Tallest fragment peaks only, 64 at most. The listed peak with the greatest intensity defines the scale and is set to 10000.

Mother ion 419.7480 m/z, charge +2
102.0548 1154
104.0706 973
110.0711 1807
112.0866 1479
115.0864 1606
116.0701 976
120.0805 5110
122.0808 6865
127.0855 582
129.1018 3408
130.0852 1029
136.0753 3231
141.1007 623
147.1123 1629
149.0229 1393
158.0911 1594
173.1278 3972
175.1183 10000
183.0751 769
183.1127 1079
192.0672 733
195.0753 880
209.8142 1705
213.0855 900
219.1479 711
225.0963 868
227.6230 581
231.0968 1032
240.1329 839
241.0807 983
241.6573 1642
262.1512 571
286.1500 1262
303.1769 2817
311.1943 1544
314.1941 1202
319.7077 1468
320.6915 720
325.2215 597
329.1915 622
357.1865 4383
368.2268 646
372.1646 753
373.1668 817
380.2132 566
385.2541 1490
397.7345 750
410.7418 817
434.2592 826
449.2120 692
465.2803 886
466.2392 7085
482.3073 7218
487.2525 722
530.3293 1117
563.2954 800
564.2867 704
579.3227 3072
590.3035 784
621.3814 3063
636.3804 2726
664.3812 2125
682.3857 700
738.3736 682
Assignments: immonium E (102.0548), immonium R-NH3 (112.0866), y1-NH3 (158.0911), y1 (175.1183), b4++ (227.6230), y3-NH3 (368.2268), y3 (385.2541), parent-H2O++ (410.7418), a6 (636.3804), b6 (664.3812), y6 (682.3857)
Interpretation: RPEALPR
ID confidence: 70%
Competing matches: n/a
Measured neutral mass: 837.481 Da

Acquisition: Digestion protease: trypsin. Tandem mass spectra were obtained on Q Exactive HF.